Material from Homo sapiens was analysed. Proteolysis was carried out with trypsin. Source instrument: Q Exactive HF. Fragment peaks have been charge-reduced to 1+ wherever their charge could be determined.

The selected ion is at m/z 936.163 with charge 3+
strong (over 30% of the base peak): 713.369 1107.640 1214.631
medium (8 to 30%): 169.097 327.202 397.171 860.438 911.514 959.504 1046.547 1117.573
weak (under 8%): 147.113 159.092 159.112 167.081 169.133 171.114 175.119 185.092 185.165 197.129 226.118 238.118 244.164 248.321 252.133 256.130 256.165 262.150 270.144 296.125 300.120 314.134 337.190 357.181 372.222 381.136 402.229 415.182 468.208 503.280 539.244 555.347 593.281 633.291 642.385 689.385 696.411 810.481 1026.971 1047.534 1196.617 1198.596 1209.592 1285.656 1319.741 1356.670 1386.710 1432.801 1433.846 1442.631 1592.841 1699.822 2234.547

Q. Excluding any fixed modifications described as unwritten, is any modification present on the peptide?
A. No reportable modification.

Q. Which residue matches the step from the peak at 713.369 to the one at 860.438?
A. A difference of 147.069 is observed; it matches phenylalanine (F), residue mass 147.068.

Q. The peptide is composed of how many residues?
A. A total of 28 residues.

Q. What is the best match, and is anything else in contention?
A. KVEVVSPATPVPSETAPASVFPQNGAAR, 98%

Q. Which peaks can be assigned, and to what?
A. internal-SP-H2O (167.08), internal-PA (169.10), internal-PV-CO (169.13), y1+ (175.12), internal-SP (185.09), internal-PV (197.13), internal-PQ (226.12), internal-SPA-H2O (238.12), internal-PAT-H2O (252.13), internal-SPA (256.13), internal-PAT (270.14), internal-PSE-H2O (296.13), internal-PSE (314.13), y7++ (357.18), internal-PSET (415.18), b5+ (555.35), b6+ (642.39), y7+ (713.37), b8+ (810.48), y8+ (860.44), b9+ (911.51), y9+ (959.50), y10+ (1046.55), b11+ (1107.64), y11+ (1117.57), y12-H2O+ (1196.62), y12+ (1214.63), y13+ (1285.66), y14+ (1386.71), b16+ (1592.84), y17+ (1699.82)

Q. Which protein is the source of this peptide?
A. Histone acetyltransferase KAT5 (KAT5, Q92993), residues 150 to 177.

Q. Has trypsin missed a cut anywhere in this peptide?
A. Missed after K1; count 1.

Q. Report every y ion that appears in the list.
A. y1, y7, y8, y9, y10, y11, y12, y13, y14 and y17.